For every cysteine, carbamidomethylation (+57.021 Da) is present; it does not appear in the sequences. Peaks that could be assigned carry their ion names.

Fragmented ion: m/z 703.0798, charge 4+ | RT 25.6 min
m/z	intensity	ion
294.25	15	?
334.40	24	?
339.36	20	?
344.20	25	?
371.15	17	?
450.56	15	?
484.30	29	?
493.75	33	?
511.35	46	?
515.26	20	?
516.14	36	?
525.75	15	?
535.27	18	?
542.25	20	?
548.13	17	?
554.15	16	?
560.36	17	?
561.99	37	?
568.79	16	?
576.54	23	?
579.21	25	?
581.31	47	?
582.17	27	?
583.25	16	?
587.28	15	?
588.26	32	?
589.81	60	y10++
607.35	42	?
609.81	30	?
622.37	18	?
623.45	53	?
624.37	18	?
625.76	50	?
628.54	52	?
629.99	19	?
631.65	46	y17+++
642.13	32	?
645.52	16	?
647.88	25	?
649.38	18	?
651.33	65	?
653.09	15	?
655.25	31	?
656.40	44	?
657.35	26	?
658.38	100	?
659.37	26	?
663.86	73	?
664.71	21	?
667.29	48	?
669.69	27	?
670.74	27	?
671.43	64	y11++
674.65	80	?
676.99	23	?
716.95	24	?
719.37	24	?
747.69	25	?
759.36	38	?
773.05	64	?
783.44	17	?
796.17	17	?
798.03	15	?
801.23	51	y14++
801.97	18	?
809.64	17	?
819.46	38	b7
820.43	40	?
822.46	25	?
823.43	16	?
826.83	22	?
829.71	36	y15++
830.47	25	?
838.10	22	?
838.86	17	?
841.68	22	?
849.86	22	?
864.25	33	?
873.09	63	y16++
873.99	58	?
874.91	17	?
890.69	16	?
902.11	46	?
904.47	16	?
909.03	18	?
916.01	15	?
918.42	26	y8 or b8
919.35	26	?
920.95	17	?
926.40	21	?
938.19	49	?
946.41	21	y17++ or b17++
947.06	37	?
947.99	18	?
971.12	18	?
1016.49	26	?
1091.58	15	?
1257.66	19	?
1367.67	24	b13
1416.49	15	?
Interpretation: KDLYANNVM(+15.99)SGGTTM(+31.99)YPGIADRMQK (prob. 85%)
Modified residues: oxidation on M9 and dioxidation on M15
Molecular formula: C117H189N33O41S3
Theoretical neutral mass: 2808.2881 Da
Precursor error: +0.7 ppm
Backbone bonds with an ion: 8 of 24
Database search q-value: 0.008
Protein's organism: Mus musculus
Neutral mass: 2808.290 Da
Order taken from the database: K1-N7, G12-T13, Y16-K25

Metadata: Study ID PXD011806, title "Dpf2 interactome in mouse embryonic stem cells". Organism of origin: Mus musculus. Conditions of this sample: strain: E14; material: embryonic stem cells; extract: formaldehyde cross-linked FLAG affinity purification eluate, all gel bands. Proteins were subjected to digestion with trypsin. The peptide ions were fragmented by CID; the mass spectrometer was LTQ Orbitrap Velos. The fragment scans are low resolution (about ±0.5 m/z).